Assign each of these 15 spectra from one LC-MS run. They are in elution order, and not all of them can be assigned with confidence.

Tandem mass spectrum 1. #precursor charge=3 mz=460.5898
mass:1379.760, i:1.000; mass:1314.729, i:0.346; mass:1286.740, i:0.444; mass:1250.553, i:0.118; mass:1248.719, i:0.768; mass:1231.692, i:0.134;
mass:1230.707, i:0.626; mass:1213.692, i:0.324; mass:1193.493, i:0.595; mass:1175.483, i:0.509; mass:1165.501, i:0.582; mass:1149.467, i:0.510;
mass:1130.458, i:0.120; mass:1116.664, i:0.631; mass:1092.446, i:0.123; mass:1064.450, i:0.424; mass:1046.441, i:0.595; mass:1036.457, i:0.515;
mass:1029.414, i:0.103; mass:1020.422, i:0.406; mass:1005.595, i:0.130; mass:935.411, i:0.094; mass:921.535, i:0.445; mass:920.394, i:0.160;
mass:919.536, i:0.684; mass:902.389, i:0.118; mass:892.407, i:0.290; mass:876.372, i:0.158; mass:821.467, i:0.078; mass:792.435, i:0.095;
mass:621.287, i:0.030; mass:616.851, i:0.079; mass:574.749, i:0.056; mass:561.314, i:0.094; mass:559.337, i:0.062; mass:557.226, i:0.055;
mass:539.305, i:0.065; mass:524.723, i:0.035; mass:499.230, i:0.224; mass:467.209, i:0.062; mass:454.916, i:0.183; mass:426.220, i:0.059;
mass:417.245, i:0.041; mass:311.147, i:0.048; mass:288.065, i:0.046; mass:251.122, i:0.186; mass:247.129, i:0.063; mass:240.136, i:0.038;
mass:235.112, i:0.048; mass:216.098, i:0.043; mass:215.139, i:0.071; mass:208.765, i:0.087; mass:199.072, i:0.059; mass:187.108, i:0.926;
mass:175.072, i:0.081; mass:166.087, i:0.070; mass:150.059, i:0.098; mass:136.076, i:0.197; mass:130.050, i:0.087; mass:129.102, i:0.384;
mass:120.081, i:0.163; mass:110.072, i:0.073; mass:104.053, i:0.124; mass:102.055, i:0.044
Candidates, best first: {"KRFEGRLTKNM": "90%"}
Mods: none
Calculated mass: 1378.7503 Da
Fragment assignments: 102.055 = imm. E, 104.053 = imm. M, 120.081 = imm. F, 150.059 = y1, 247.129 = y4++, 454.916 = p-NH3+++, 561.314 = b4, 1116.664 = b9, 1213.692 = b10-NH3, 1230.707 = b10, 1379.760 = p

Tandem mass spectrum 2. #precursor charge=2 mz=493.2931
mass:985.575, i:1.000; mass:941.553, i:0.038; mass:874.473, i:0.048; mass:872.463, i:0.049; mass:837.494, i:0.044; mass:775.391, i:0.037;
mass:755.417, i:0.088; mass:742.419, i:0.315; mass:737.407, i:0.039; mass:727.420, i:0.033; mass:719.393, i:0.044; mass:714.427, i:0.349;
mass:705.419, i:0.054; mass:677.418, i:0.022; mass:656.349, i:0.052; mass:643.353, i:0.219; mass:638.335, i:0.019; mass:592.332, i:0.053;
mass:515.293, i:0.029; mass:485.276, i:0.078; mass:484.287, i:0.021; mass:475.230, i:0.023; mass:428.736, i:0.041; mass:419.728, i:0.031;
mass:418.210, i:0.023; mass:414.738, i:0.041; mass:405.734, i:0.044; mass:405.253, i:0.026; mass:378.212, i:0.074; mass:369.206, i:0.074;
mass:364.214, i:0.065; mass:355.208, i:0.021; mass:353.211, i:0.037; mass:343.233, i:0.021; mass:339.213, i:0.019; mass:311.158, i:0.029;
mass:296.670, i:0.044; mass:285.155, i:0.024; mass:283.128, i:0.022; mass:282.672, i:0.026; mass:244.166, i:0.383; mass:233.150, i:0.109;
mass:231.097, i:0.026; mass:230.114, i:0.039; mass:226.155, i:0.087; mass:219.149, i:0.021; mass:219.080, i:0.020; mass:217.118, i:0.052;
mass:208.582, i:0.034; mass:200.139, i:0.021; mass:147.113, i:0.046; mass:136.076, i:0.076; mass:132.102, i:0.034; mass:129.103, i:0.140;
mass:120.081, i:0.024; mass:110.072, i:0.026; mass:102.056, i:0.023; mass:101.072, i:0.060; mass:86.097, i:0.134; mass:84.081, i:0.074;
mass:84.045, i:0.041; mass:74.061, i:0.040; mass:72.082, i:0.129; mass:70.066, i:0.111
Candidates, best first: {"TRGSIQVPK": "98%"}
Mods: none
Calculated mass: 984.5716 Da
Fragment assignments: 70.066 = imm. P, 72.082 = imm. V, 74.061 = a1, 84.045 = imm. Q-NH3, 84.081 = imm. K-NH3, 86.097 = imm. L/I, 101.072 = imm. Q, 129.103 = y1-H2O, 147.113 = y1, 226.155 = y2-H2O, 244.166 = y2, 343.233 = y3, 484.287 = p-H2O++, 515.293 = b5, 643.353 = b6, 714.427 = a7, 742.419 = b7, 985.575 = p

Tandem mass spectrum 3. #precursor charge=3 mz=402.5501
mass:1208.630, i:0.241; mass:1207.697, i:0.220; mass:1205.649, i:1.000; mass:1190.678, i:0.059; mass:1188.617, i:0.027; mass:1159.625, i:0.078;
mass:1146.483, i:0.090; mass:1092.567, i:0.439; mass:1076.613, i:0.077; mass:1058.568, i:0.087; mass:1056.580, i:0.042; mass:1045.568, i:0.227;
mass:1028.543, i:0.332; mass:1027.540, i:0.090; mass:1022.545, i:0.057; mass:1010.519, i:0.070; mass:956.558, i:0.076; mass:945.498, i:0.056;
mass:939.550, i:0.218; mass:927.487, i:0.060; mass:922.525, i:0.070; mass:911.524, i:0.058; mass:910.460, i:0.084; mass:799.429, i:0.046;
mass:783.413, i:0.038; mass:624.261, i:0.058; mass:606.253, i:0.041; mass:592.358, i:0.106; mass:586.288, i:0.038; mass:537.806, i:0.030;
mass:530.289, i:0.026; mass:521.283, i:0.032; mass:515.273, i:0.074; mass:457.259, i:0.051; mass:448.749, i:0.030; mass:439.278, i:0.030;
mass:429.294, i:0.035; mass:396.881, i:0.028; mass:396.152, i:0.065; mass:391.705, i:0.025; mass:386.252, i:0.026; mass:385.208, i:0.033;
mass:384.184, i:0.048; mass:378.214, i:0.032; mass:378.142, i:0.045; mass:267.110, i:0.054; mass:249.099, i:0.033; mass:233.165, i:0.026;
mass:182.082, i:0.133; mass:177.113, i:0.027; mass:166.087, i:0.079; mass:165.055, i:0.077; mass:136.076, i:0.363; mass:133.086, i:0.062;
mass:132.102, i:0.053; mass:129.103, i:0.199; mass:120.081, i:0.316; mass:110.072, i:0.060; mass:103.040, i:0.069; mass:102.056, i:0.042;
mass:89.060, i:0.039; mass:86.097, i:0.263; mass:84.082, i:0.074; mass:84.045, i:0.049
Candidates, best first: {"TRKAYYKEF": "90%"}
Mods: none
Calculated mass: 1204.6241 Da
Fragment assignments: 84.045 = imm. E-H2O, 84.082 = imm. K-NH3, 102.056 = imm. E, 120.081 = imm. F, 136.076 = imm. Y, 166.087 = y1, 386.252 = b3, 439.278 = b4-H2O, 586.288 = y4, 783.413 = b6, 1022.545 = b8-H2O

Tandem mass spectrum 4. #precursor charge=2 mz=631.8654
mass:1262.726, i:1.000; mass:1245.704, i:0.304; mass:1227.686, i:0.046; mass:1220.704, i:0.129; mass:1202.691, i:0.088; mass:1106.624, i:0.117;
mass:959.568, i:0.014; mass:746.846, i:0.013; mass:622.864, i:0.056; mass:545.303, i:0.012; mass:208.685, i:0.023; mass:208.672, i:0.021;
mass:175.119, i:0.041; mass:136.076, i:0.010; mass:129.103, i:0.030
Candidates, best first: {"RRFPFVRER": "90%"}
Mods: none
Calculated mass: 1261.7156 Da
Fragment assignments: 175.119 = y1, 545.303 = y8-NH3++, 622.864 = p-H2O++, 959.568 = b7, 1106.624 = y8, 1262.726 = p

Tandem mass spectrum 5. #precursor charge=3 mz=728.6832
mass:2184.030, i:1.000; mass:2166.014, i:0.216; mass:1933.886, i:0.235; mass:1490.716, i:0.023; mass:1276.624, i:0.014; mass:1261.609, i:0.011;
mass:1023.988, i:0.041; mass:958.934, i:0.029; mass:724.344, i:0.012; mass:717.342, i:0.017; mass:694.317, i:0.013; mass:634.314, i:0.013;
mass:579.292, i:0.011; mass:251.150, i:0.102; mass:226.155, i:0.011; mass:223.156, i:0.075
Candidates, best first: {"HLDNVDQTGPKAWKGSTTND": "90%"}
Mods: none
Calculated mass: 2183.0243 Da
Fragment assignments: 223.156 = a2, 251.150 = b2, 579.292 = b5, 694.317 = b6, 958.934 = y18-NH3++, 1023.988 = y19++, 1261.609 = y12, 1276.624 = b12, 1490.716 = y14, 1933.886 = y18, 2184.030 = p

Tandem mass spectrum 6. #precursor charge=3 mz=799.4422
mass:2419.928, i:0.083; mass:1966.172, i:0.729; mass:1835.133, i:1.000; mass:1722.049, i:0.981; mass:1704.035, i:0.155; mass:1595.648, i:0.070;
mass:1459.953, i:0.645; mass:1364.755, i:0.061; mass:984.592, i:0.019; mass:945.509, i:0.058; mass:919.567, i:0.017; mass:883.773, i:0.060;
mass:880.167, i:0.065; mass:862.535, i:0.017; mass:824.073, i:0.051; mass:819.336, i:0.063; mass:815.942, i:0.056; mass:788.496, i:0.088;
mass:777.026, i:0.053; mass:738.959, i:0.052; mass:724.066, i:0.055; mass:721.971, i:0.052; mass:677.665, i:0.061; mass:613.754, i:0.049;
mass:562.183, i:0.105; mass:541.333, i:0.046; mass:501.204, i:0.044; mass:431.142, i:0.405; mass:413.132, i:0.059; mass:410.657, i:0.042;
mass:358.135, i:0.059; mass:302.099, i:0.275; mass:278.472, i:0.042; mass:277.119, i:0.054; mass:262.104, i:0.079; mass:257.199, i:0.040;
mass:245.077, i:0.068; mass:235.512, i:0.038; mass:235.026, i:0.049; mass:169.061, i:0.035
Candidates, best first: {"(ac)-SGDEMIFDPTMSKKKKKKKK": "90%"}
Mods: acetylation on the N-terminus
Calculated mass: 2395.2967 Da
Fragment assignments: 169.061 = b2-H2O, 245.077 = internal DE, 257.199 = y2-H2O, 302.099 = b3, 413.132 = b4-H2O, 431.142 = b4, 562.183 = b5, 721.971 = y12-NH3++, 1459.953 = y12, 1704.035 = y14-H2O, 1722.049 = y14, 1835.133 = y15, 1966.172 = y16

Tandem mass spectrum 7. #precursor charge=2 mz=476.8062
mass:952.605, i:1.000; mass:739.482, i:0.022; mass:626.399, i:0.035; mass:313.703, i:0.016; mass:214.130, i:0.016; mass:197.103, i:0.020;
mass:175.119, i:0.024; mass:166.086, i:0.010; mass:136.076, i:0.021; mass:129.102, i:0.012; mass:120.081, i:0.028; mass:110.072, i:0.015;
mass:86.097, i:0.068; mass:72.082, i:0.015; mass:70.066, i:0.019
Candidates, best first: {"GRLPLGIAR": "80%", "RGLPIIQR": "5%"}
More than one peptide fits the precursor and some of the fragments.
Fragment assignments for the first candidate: 70.066 = imm. P, 86.097 = imm. L/I, 175.119 = y1, 197.103 = b2-NH3, 214.130 = b2, 313.703 = y6++, 626.399 = y6, 739.482 = y7, 952.605 = p

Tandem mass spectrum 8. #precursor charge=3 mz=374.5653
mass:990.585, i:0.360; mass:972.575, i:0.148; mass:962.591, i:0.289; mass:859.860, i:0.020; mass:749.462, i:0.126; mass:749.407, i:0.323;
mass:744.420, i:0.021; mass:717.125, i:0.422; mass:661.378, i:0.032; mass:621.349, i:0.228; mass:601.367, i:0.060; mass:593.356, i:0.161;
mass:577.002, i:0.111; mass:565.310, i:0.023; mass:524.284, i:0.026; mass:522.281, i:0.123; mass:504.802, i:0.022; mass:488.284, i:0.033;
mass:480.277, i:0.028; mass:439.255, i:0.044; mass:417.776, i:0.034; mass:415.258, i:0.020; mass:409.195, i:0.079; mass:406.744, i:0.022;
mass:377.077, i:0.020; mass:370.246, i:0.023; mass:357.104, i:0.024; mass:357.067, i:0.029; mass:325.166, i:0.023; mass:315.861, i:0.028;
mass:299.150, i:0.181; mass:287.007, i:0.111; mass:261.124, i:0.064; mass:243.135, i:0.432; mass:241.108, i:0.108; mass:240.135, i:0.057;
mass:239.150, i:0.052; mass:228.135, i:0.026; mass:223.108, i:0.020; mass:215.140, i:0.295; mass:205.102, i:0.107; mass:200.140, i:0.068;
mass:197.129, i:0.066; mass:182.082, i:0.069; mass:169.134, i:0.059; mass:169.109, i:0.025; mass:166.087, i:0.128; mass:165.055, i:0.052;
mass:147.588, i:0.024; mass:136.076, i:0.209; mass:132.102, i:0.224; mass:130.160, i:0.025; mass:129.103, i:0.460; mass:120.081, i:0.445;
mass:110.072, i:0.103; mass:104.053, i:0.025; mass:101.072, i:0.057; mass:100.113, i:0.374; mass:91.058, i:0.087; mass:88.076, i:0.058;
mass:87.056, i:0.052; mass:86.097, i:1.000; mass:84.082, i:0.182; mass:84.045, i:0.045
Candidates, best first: {"HRDIVQKLL": "99%"}
Mods: none
Calculated mass: 1120.6717 Da
Fragment assignments: 84.045 = imm. Q-NH3, 84.082 = imm. K-NH3, 86.097 = imm. L/I, 101.072 = imm. Q, 110.072 = imm. H, 132.102 = y1, 147.588 = b2++, 205.102 = b3++, 370.246 = internal QKL, 409.195 = b3, 439.255 = b7++, 522.281 = b4, 593.356 = a5, 621.349 = b5, 749.407 = b6, 962.591 = a8, 972.575 = b8-H2O, 990.585 = b8

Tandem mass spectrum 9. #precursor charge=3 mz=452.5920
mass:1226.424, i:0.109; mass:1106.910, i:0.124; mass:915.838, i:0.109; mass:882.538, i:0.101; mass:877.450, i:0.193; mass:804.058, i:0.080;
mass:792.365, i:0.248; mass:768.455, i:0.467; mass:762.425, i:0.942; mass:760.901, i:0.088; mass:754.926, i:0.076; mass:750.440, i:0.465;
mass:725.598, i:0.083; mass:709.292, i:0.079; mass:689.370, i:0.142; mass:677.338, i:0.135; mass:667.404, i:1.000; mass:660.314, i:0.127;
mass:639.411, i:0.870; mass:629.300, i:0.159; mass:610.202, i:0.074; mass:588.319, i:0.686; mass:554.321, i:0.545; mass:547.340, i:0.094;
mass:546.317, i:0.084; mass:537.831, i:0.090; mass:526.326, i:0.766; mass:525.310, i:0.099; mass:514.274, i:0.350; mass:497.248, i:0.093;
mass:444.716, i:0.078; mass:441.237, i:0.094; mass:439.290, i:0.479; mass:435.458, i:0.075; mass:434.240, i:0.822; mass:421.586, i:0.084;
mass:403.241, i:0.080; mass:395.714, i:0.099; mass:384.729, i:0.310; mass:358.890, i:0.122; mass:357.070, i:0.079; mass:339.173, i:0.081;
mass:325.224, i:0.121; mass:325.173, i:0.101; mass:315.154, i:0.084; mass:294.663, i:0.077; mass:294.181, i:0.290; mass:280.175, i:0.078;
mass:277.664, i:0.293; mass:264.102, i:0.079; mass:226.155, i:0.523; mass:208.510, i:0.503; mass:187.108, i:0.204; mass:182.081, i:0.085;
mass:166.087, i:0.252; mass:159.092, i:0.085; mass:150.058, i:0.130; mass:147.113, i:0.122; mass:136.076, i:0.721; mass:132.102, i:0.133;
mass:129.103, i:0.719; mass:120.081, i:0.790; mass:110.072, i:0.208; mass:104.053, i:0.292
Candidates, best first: {"HRFLLTPKVNM": "99%"}
Mods: none
Calculated mass: 1354.7544 Da
Fragment assignments: 104.053 = imm. M, 110.072 = imm. H, 120.081 = imm. F, 150.058 = y1, 264.102 = y2, 277.664 = b4++, 294.663 = y5++, 325.224 = internal PKV, 384.729 = b6++, 441.237 = b3, 526.326 = a4, 537.831 = b9-H2O++, 554.321 = b4, 588.319 = y5, 639.411 = a5, 667.404 = b5, 689.370 = y6, 750.440 = b6-H2O, 768.455 = b6

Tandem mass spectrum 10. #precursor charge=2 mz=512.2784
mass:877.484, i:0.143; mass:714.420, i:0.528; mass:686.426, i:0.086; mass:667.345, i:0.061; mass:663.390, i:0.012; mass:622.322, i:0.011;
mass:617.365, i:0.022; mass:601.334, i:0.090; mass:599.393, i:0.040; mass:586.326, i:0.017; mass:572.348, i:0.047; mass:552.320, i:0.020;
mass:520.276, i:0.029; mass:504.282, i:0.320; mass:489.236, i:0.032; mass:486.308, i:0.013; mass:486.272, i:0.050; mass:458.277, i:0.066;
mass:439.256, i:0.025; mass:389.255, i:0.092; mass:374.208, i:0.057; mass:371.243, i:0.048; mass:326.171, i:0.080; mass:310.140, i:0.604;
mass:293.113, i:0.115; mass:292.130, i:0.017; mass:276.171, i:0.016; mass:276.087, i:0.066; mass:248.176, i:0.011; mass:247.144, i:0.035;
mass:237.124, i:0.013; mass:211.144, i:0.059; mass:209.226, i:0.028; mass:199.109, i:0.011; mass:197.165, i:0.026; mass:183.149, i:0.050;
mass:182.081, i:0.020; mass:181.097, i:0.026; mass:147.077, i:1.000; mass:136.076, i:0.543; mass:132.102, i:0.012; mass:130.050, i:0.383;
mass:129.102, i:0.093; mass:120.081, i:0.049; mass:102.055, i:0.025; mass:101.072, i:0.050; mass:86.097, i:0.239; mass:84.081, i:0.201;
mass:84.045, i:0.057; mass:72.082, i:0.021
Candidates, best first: {"KFIDPIYQ": "99%"}
Mods: none
Calculated mass: 1022.5437 Da
Fragment assignments: 84.045 = imm. Q-NH3, 84.081 = imm. K-NH3, 86.097 = imm. L/I, 101.072 = imm. Q, 120.081 = imm. F, 130.050 = y1-NH3, 136.076 = imm. Y, 147.077 = y1, 183.149 = internal PI-CO, 211.144 = internal PI, 248.176 = a2, 276.171 = b2, 292.130 = y2-H2O, 293.113 = y2-NH3, 310.140 = y2, 326.171 = internal IDP, 371.243 = b3-H2O, 374.208 = internal PIY, 389.255 = b3, 439.256 = internal IDPI, 486.272 = b4-H2O, 489.236 = internal DPIY, 504.282 = b4, 520.276 = y4, 601.334 = b5, 686.426 = a6, 714.420 = b6, 877.484 = b7

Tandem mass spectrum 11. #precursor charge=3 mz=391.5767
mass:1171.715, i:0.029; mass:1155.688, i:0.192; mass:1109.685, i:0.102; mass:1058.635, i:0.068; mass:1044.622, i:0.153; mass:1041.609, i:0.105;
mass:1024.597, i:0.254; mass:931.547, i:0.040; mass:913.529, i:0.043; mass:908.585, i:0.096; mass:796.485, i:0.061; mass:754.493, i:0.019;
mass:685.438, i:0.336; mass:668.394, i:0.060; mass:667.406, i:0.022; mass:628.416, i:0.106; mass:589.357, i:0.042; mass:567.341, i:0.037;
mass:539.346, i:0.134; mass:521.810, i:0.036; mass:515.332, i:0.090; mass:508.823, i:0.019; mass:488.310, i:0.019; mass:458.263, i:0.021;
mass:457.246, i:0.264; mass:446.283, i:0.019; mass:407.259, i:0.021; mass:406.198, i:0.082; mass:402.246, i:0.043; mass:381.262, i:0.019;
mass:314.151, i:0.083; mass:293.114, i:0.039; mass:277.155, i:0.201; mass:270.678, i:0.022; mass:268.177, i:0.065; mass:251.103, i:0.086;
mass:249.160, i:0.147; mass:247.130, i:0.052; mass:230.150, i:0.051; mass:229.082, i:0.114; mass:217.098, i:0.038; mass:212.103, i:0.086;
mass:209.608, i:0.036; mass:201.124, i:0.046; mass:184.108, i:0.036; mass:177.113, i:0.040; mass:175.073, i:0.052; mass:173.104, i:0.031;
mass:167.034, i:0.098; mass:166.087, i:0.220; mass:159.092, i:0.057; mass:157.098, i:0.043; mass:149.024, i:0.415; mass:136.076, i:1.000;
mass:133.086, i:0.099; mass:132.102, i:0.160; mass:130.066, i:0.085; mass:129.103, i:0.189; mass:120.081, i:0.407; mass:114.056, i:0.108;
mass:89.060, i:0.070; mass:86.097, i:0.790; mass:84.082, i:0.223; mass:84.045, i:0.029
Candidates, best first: {"KRLWTKIDL": "99%"}
Mods: none
Calculated mass: 1171.7077 Da
Fragment assignments: 84.082 = imm. K-NH3, 86.097 = imm. L/I, 132.102 = y1, 159.092 = imm. W, 247.130 = y2, 268.177 = b2-NH3, 381.262 = b3-NH3, 407.259 = b6++, 458.263 = internal TKID, 488.310 = y4, 567.341 = b4-NH3, 589.357 = y5, 667.406 = b5-H2O, 668.394 = b5-NH3, 796.485 = b6-NH3, 908.585 = b7-H2O, 1024.597 = b8-NH3, 1044.622 = y8

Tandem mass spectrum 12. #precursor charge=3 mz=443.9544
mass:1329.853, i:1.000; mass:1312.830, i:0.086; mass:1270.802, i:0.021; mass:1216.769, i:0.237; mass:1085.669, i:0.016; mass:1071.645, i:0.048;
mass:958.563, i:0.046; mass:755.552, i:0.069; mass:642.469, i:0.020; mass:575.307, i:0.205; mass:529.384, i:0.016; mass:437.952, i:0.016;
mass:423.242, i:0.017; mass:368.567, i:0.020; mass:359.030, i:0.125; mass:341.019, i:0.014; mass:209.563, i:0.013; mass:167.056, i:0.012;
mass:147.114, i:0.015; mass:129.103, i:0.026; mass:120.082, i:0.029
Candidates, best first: {"RRFDLLKRIL": "90%"}
Mods: none
Calculated mass: 1328.8405 Da
Fragment assignments: 120.082 = imm. F, 437.952 = p-H2O+++, 529.384 = y4, 575.307 = b4, 642.469 = y5, 755.552 = y6, 1085.669 = b8, 1329.853 = p

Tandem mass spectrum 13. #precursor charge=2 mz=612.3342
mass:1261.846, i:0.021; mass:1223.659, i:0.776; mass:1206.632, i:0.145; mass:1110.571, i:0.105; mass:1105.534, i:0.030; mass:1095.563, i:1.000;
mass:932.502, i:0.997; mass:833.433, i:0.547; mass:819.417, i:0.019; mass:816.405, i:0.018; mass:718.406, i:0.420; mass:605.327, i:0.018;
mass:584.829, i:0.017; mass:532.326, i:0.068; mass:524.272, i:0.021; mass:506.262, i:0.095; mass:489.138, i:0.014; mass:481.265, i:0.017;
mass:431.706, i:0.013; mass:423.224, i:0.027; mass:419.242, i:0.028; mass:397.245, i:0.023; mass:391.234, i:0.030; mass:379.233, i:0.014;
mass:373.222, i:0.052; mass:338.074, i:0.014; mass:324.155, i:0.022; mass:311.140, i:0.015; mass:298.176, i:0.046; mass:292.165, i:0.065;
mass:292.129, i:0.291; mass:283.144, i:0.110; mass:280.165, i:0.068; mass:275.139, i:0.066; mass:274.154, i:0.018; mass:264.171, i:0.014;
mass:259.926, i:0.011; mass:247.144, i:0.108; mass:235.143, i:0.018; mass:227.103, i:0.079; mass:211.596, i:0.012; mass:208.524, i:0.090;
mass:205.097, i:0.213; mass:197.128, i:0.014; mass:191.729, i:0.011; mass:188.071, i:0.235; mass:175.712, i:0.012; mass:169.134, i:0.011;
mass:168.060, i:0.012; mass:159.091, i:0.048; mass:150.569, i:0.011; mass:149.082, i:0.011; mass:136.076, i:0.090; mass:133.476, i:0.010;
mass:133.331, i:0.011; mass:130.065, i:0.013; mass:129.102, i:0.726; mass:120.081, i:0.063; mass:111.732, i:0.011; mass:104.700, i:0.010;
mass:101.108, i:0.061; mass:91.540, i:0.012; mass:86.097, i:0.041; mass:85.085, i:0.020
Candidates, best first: {"KYVDWIRMI": "99%"}
Mods: none
Calculated mass: 1222.6533 Da
Fragment assignments: 86.097 = imm. L/I, 101.108 = a1, 136.076 = imm. Y, 159.091 = imm. W, 264.171 = a2, 274.154 = b2-H2O, 275.139 = b2-NH3, 292.165 = b2, 373.222 = b3-H2O, 391.234 = b3, 419.242 = y3, 481.265 = b7++, 506.262 = b4, 532.326 = y4, 718.406 = y5, 816.405 = y6-NH3, 833.433 = y6, 932.502 = y7, 1095.563 = y8, 1223.659 = p

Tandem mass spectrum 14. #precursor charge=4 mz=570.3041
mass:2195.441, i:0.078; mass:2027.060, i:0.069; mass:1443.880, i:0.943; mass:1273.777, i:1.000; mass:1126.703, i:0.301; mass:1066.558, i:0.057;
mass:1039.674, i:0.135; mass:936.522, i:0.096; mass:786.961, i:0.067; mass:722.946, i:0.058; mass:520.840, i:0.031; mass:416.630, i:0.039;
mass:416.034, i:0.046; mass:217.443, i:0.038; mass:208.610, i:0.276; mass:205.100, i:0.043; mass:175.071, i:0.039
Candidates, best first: {"SSTMANNEGLFSLVARKLSRP": "90%"}
Mods: none
Calculated mass: 2277.1899 Da
Fragment assignments: 175.071 = b2, 786.961 = y14++, 936.522 = y17++, 1039.674 = y9, 1126.703 = y10, 1273.777 = y11, 1443.880 = y13

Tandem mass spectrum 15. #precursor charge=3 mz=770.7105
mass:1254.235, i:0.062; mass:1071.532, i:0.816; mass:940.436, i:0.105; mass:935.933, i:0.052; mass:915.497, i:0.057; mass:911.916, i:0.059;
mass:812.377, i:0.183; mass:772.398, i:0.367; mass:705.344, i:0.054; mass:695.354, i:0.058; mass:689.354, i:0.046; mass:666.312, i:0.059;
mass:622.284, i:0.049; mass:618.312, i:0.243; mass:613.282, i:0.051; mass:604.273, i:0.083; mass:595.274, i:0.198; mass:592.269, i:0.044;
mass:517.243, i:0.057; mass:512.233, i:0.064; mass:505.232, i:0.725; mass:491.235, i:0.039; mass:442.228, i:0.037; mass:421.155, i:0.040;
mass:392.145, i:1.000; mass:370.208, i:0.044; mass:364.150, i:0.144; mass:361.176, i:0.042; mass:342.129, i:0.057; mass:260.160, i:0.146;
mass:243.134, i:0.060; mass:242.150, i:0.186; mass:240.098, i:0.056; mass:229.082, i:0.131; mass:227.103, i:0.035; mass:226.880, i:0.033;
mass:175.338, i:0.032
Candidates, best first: {"(ac)-ADYLISGGTGYVPEDGLTAQQL": "90%"}
Mods: acetylation on the N-terminus
Calculated mass: 2309.1063 Da
Fragment assignments: 227.103 = internal PE, 229.082 = b2, 242.150 = y2-H2O, 243.134 = y2-NH3, 260.160 = y2, 342.129 = internal PED, 364.150 = a3, 370.208 = y3-H2O, 392.145 = b3, 442.228 = y4-NH3, 505.232 = b4, 512.233 = internal PEDGL, 613.282 = internal PEDGLT, 618.312 = b5, 705.344 = b6, 1071.532 = y10

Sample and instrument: Sample: Homo sapiens. Recorded for this sample: material: lung tumor tissue; clinical group: non-small cell lung carcinoma; extract: MHC class I immunoprecipitation (W6/32), eluted peptides. Note that the peptides were measured with no protease digestion. Mass spectrometer used: orbitrap.